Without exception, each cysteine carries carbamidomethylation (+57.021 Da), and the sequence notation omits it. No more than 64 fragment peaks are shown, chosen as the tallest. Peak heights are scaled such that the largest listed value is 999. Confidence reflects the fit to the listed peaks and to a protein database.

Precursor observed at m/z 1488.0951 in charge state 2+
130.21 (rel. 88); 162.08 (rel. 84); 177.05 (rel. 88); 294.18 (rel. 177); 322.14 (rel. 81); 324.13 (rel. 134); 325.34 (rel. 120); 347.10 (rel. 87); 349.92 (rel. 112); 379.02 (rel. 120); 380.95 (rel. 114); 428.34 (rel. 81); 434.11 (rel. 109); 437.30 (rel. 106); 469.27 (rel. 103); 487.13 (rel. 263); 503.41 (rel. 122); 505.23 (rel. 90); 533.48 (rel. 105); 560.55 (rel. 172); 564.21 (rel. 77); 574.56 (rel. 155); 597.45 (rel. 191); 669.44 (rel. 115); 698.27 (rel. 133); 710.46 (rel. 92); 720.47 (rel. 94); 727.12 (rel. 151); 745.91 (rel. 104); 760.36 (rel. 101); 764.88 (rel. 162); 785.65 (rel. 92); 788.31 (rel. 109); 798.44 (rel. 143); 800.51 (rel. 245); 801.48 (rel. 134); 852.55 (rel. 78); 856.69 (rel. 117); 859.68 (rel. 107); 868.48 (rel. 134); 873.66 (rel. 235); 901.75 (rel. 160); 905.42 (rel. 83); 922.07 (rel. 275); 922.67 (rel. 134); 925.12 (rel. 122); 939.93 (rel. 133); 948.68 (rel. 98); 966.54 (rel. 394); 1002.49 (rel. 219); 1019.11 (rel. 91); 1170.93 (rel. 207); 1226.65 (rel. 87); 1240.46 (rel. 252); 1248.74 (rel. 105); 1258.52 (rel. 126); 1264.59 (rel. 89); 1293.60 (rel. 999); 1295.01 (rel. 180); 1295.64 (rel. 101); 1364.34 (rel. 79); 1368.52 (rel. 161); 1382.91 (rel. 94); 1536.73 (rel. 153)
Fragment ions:
- y1-NH3, 130.21
- y2, 294.18
- b2, 324.13
- y3-NH3, 437.30
- y4-H2O, 564.21
- b5, 597.45
- b6, 760.36
- y6, 798.44
- y7-NH3, 852.55
- b7, 873.66
- y8, 966.54
- y11, 1293.60
Sequence: YCTGDYLSYCGNLDPDDPATDQCFK
Est. probability: 90%
Modifications: only the fixed ones
Theoretical neutral mass: 2974.1732 Da
Matched intensity: 29%
Cleavages seen: 8 of 24
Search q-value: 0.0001

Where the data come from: Source species: Methylorubrum extorquens PA1. Conditions of this sample: strain: PA1; material: bacterial cells. For digestion, trypsin was used. Mass spectrometer: Orbitrap Fusion. Fragmentation method: HCD. Expect fragment mass errors of up to 0.5 m/z.